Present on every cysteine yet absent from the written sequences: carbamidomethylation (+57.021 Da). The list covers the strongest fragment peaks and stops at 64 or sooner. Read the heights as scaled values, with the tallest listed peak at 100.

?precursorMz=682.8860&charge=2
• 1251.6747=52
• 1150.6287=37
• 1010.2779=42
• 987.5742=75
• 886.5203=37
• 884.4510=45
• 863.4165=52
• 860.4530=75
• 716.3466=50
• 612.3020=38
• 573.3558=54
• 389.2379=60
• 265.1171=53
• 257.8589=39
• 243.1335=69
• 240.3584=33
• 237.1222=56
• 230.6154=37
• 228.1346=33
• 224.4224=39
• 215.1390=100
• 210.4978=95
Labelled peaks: 215.1390 (b2), 389.2379 (y3), 573.3558 (y5), 886.5203 (y8), 987.5742 (y9), 1150.6287 (y10), 1251.6747 (y11)
Candidate: ITYTEAIALLEK (98%)
Chemical formula: C63H105N13O20
Precursor error: -1.8 ppm
Intensity explained: 35%
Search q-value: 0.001

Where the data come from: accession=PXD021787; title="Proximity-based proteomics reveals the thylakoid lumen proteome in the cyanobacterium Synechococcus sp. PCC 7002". The study covers Synechococcus sp. and Picosynechococcus sp. PCC 7002. APEX2 proximity labelling was used to map the thylakoid lumen proteome of the cyanobacterium Synechococcus sp. PCC 7002. Biotinylated proteins from cells expressing lumen-targeted PsbU-APEX2 were compared with those from cells expressing cytoplasmic GFP-APEX2 (two independent samples each) by label-free proteomics. Sample conditions: strain: PCC 7002; material: cells; medium: A+ medium, 37 °C, continuous light; treatment: biotin-phenol 2.5 mM 30 min then H2O2 10 mM 1 min (APEX2 labelling); extract: streptavidin enrichment of biotinylated proteins, on-bead trypsin digest. The proteins underwent trypsin digestion. MS/MS acquired on Q Exactive HF-X. The software merged each recognised isotope cluster into one peak at charge 1.